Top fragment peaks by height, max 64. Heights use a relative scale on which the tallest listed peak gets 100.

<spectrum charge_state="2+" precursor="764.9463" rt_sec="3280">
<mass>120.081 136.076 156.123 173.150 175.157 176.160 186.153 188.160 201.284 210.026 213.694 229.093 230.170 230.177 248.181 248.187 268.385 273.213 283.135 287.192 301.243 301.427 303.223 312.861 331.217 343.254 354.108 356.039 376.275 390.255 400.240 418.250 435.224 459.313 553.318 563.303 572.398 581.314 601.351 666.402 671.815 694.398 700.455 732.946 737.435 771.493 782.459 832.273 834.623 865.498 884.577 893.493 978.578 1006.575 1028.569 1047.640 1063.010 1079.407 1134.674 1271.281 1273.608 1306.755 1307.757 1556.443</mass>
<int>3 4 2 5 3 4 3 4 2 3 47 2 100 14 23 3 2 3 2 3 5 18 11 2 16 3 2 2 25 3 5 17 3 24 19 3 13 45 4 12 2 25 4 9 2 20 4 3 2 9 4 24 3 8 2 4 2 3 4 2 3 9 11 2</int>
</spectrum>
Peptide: (+229.16)-TSYIAQLM(+15.99)K(+229.16) - near certain
Modified residues: a TMT 6/10/11-plex tag on the N-terminus, oxidation on M8 and a TMT 6/10/11-plex tag on K9 | Theoretical neutral mass: 1527.8736 Da | Mass error: +2.9 ppm | Backbone bonds with an ion: 7 of 8 | From protein: 28S rRNA (cytosine-C(5))-methyltransferase (Nop2, Q922K7) | Species: Mus musculus | Order taken from the database: A5-Q6
Peak identities:
- 376.275: y1
- 331.217: b1
- 418.250: b2
- 581.314: b3
- 694.398: b4
- 893.493: b6
- 1006.575: b7
- 459.313: y2-CH4SO
- 572.398: y3-CH4SO
- 700.455: y4-CH4SO
- 771.493: y5-CH4SO
- 884.577: y6-CH4SO
- 1047.640: y7-CH4SO
- 1134.674: y8-CH4SO
- 400.240: b2-H2O
- 563.303: b3-H2O
- 303.223: a1
- 390.255: a2
- 553.318: a3
- 666.402: a4
- 865.498: a6
- 978.578: a7
- 732.946: p-CH4SO++
- 435.224: int(SYIA)
- 136.076: Imm-Y
- 230.170: cleaved tag

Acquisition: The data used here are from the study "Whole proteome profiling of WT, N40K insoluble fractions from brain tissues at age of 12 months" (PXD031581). The sample was prepared from Mus musculus. Recorded for this sample: run type: fraction series; material: hippocampus; time: 12 months of age; extract: RIPA-insoluble fraction (8 M urea, 2% SDS); tmt mix: wild type and N40K transgenic; fraction: 34. The digestion used trypsin. Setup: Q Exactive HF, HCD.